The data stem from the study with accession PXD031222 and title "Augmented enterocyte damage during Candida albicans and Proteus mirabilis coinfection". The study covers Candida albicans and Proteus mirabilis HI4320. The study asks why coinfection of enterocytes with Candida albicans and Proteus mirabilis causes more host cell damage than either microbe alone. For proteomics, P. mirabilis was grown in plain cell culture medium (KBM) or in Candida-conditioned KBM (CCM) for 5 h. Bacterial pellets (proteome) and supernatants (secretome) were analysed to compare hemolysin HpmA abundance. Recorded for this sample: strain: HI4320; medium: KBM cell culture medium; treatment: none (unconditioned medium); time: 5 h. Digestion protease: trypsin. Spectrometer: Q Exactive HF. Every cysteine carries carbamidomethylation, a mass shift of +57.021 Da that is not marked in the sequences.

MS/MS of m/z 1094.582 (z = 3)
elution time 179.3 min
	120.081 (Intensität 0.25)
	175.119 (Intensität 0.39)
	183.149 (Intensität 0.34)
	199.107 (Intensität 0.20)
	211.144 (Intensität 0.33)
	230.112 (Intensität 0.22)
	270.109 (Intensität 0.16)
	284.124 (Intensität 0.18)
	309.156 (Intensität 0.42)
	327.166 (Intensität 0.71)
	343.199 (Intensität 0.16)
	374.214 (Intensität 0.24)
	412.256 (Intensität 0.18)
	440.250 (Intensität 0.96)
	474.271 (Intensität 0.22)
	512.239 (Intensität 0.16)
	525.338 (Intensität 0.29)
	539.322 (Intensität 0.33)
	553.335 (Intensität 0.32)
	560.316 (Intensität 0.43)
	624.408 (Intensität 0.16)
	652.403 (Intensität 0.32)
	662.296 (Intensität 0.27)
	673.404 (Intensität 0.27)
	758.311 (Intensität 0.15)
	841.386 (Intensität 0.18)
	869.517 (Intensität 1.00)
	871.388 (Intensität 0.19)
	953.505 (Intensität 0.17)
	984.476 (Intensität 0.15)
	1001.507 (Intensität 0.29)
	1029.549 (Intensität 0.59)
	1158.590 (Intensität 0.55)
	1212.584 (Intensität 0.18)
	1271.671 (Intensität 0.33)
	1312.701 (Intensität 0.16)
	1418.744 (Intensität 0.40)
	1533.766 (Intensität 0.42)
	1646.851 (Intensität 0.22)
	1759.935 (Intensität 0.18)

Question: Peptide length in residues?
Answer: Its length is 29 residues.

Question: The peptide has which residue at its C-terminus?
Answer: The residue is arginine (R).

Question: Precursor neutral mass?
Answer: M = (m/z − 1.00728) × 3 = 3280.724 Da.

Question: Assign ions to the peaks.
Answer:
| m/z | ion |
|---|---|
| 120.081 | imm. F |
| 175.119 | y1 |
| 183.149 | a2 |
| 199.107 | internal PT |
| 211.144 | b2 |
| 230.112 | internal TQ |
| 309.156 | internal PTQ-H2O |
| 327.166 | internal PTQ |
| 343.199 | internal TQL |
| 374.214 | y3 |
| 412.256 | a4 |
| 440.250 | b4 |
| 525.338 | a5 |
| 553.335 | b5 |
| 560.316 | y5 |
| 624.408 | a6 |
| 652.403 | b6 |
| 673.404 | y6 |
| 869.517 | y8 |
| 1029.549 | y9 |
| 1158.590 | y10 |
| 1271.671 | y11 |
| 1418.744 | y12 |
| 1533.766 | y13 |
| 1646.851 | y14 |
| 1759.935 | y15 |

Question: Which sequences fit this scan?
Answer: LPTQLVIATFGDHELLDFLECPVLSVAQR
Confidence in the match: 99%
Competing matches: none close

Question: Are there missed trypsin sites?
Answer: Zero.

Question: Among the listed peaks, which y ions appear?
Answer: y1, y3, y5, y6, y8, y9, y10, y11, y12, y13, y14 and y15.

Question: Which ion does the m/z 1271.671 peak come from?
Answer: m/z 1271.671 is labelled y11, which refers to the last 11 residues (LECPVLSVAQR), charge 1+.

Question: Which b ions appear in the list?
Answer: b2, b4, b5 and b6.